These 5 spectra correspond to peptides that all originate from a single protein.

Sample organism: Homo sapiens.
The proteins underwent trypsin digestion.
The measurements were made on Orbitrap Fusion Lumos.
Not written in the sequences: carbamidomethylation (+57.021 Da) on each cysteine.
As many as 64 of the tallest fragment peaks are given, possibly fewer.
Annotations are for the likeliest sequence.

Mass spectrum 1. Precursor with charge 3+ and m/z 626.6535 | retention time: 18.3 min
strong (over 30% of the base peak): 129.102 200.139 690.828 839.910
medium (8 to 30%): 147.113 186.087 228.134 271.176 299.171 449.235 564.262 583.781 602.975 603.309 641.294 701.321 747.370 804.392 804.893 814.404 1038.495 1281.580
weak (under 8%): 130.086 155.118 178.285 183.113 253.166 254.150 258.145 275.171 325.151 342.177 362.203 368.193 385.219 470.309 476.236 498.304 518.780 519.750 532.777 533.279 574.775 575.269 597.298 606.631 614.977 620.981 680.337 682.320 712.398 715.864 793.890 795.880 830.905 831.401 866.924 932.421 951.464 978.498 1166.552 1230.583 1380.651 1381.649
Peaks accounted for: {"147.113": "y1 +K", "275.171": "y2 +Q", "362.203": "y3 +S", "449.235": "y4 +S", "564.262": "y5 +D", "701.321": "y6 +H", "814.404": "y7 +L", "951.464": "y8 +H", "476.236": "y8^2", "1038.495": "y9 +S", "519.750": "y9^2", "1166.552": "y10 +Q", "583.781": "y10^2", "1281.580": "y11 +D", "641.294": "y11^2", "1380.651": "y12 +V", "690.828": "y12^2", "747.370": "y13^2 +I", "804.392": "y14^2 +N", "839.910": "y15^2 +A", "602.975": "y16^3 +K", "200.139": "b2 +AK", "271.176": "b3 +A", "385.219": "b4 +N", "498.304": "b5 +I", "712.398": "b7 +VD", "532.777": "b10^2 +QSH", "129.102": "y1-H2O", "130.086": "y1-NH3", "258.145": "y2-NH3", "574.775": "y10-H2O^2", "575.269": "y10-NH3^2", "682.320": "y12-NH3^2", "795.880": "y14-NH3^2", "830.905": "y15-H2O^2", "831.401": "y15-NH3^2", "183.113": "b2-NH3", "253.166": "b3-H2O", "254.150": "b3-NH3", "368.193": "b4-NH3", "470.309": "a5", "620.981": "parent-NH3^3", "186.087": "int(AN)", "228.134": "int(NI)", "299.171": "int(ANI)", "533.279": "b10^2 isotope", "603.309": "y16^3 isotope", "804.893": "y14^2 isotope", "1381.649": "y12 isotope"}
Call: AKANIVDQSHLHDSSQK
Posterior probability: 99%

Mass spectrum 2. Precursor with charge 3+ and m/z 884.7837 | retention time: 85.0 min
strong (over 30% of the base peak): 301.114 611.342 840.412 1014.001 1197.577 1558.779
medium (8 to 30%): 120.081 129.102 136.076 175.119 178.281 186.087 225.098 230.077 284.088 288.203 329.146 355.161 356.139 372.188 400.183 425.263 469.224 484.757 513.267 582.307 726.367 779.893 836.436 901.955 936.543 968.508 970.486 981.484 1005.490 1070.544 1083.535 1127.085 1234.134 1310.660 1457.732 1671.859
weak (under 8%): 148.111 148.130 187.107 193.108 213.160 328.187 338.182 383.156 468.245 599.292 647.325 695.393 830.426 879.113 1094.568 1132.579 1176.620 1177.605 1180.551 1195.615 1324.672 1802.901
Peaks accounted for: {"175.119": "y1 +R", "288.203": "y2 +L", "425.263": "y3 +H", "611.342": "y4 +W", "726.367": "y5 +D", "840.412": "y6 +N", "968.508": "y7 +K", "484.757": "y7^2", "1083.535": "y8 +D", "1197.577": "y9 +N", "599.292": "y9^2", "1310.660": "y10 +L", "1457.732": "y11 +F", "1558.779": "y12 +T", "779.893": "y12^2", "1671.859": "y13 +I", "836.436": "y13^2", "1802.901": "y14 +M", "901.955": "y14^2", "970.486": "y15^2 +H", "1014.001": "y16^2 +S", "1070.544": "y17^2 +L", "1127.085": "y18^2 +L", "1176.620": "y19^2 +V", "1234.134": "y20^2 +D", "186.087": "b2 +AN", "301.114": "b3 +D", "400.183": "b4 +V", "513.267": "b5 +L", "981.484": "b9", "1094.568": "b10 +I", "1195.615": "b11 +T", "1180.551": "y9-NH3", "647.325": "y10-NH3^2", "1005.490": "y16-NH3^2", "284.088": "b3-NH3", "383.156": "b4-NH3", "1177.605": "b11-H2O", "1324.672": "b12-H2O", "372.188": "a4", "879.113": "parent-NH3^3", "213.160": "int(VL)", "225.098": "int(SH)", "230.077": "int(ND)", "328.187": "int(DVL)", "329.146": "int(NDV)", "338.182": "int(LSH)", "356.139": "int(SHM)", "469.224": "int(LSHM)", "120.081": "imm(F)"}
Call: ANDVLLSHMITFLNDKNDWHLR
Posterior probability: 99%

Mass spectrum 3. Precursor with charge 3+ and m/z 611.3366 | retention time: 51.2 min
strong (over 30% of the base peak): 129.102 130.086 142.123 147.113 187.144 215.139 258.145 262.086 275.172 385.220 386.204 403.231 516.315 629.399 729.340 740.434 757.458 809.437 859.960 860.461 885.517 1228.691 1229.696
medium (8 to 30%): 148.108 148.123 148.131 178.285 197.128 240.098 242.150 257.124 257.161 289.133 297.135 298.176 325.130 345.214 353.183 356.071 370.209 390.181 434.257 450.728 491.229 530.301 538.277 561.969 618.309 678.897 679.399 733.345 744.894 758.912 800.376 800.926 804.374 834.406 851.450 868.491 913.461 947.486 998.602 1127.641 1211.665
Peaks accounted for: {"147.113": "y1 +K", "275.172": "y2 +Q", "403.231": "y3 +Q", "516.315": "y4 +I", "629.399": "y5 +L", "757.458": "y6 +Q", "885.517": "y7 +Q", "998.602": "y8 +L", "1127.641": "y9 +E", "1228.691": "y10 +T", "678.897": "y11^2 +K", "758.912": "y12^2 +C", "809.437": "y13^2 +T", "859.960": "y14^2 +T", "215.139": "b2 +IT", "353.183": "b6^2", "834.406": "b7 +E", "947.486": "b8 +L", "538.277": "b9^2 +Q", "129.102": "y1-H2O", "130.086": "y1-NH3", "257.161": "y2-H2O", "258.145": "y2-NH3", "385.220": "y3-H2O", "386.204": "y3-NH3", "740.434": "y6-NH3", "868.491": "y7-NH3", "1211.665": "y10-NH3", "800.926": "y13-NH3^2", "851.450": "y14-NH3^2", "197.128": "b2-H2O", "298.176": "b3-H2O", "187.144": "a2", "242.150": "int(LQ)", "257.124": "int(QQ)", "262.086": "int(TC)", "289.133": "int(CK)", "370.209": "int(LQQ)", "390.181": "int(TCK)", "491.229": "int(TTCK)", "679.399": "y11^2 isotope", "860.461": "y14^2 isotope", "1229.696": "y10 isotope"}
Call: ITTCKTELQQLIQQK
Posterior probability: 99%

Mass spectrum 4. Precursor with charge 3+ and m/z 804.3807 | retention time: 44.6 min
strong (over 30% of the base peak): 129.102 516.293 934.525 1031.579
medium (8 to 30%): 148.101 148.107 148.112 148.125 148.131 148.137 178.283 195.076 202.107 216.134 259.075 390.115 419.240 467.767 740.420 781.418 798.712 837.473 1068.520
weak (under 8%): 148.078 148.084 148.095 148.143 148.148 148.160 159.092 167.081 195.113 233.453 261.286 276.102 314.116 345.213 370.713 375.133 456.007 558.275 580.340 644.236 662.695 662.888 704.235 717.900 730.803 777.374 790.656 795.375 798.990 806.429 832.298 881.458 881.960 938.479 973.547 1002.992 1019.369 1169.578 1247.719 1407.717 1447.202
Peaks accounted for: {"740.420": "y6", "370.713": "y6^2", "837.473": "y7 +P", "419.240": "y7^2", "934.525": "y8 +P", "467.767": "y8^2", "1031.579": "y9 +P", "516.293": "y9^2", "580.340": "y10^2 +K", "781.418": "y13^2 +WES", "881.458": "y15^2 +AE", "938.479": "y16^2 +N", "1002.992": "y17^2 +E", "1068.520": "y18^2 +M", "276.102": "b2 +QM[+15.9949]", "129.102": "y1-H2O", "259.075": "b2-NH3", "390.115": "b3-NH3", "704.235": "b6-NH3", "832.298": "b7-H2O", "1019.369": "b8-NH3", "798.712": "parent-NH3^3", "195.113": "int(PP)", "216.134": "int(SK)", "375.133": "int(MEN)", "159.092": "imm(W)", "881.960": "y15^2 isotope"}
Call: QM[+15.9949]MENAEWESKPPPPGWRPK
Posterior probability: 99%

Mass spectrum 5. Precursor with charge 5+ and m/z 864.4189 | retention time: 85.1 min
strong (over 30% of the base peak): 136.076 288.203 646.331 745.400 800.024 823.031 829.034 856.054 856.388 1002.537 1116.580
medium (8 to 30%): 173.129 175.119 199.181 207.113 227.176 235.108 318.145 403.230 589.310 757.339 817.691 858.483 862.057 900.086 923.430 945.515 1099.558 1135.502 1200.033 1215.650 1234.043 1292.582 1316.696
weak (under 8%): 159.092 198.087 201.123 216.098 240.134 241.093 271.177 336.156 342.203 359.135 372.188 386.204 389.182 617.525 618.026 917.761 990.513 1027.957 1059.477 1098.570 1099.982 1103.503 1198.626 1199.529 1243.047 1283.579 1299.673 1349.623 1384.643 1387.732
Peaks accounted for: {"175.119": "y1 +R", "288.203": "y2 +L", "403.230": "y3 +D", "589.310": "y4 +W", "646.331": "y5 +G", "745.400": "y6 +V", "858.483": "y7 +L", "945.515": "y8 +S", "1002.537": "y9 +G", "1116.580": "y10 +N", "1215.650": "y11 +V", "1316.696": "y12 +T", "1387.732": "y13 +A", "227.176": "b2 +IL", "342.203": "b3 +D", "1059.477": "b9", "1027.957": "b17^2", "1099.982": "b19^2 +SG", "1135.502": "b20^2 +A", "757.339": "b20^3", "1199.529": "b21^2 +Q", "800.024": "b21^3", "1243.047": "b22^2 +S", "829.034": "b22^3", "1292.582": "b23^2 +V", "862.057": "b23^3", "1384.643": "b25^2 +LA", "923.430": "b25^3", "271.177": "y2-NH3", "386.204": "y3-NH3", "1098.570": "y10-H2O", "1099.558": "y10-NH3", "1198.626": "y11-NH3", "1299.673": "y12-NH3", "1234.043": "b22-H2O^2", "1283.579": "b23-H2O^2", "199.181": "a2", "173.129": "int(TV-CO)", "198.087": "int(QS-H2O)", "201.123": "int(TV)", "207.113": "int(AY-CO)", "216.098": "int(QS)", "235.108": "int(AY)", "318.145": "int(YAT-H2O)", "336.156": "int(YAT)", "359.135": "int(GWD)", "372.188": "int(DQK)", "136.076": "imm(Y)", "159.092": "imm(W)", "1200.033": "b21^2 isotope"}
Call: ILDQKEDGCVVDM[+15.9949]HHFNSGAQSVLAYATVNGSLVGWDLR
Posterior probability: 98%

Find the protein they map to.
Phosphoinositide 3-kinase regulatory subunit 4 (PIK3R4, Q99570).

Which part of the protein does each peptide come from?
ANDVLLSHMITFLNDKNDWHLR (573-594), AKANIVDQSHLHDSSQK (800-816), ITTCKTELQQLIQQK (937-951), QMMENAEWESKPPPPGWRPK (963-982), ILDQKEDGCVVDMHHFNSGAQSVLAYATVNGSLVGWDLR (1089-1127).

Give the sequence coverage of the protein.
A total of 113 of 1358 residues (8%).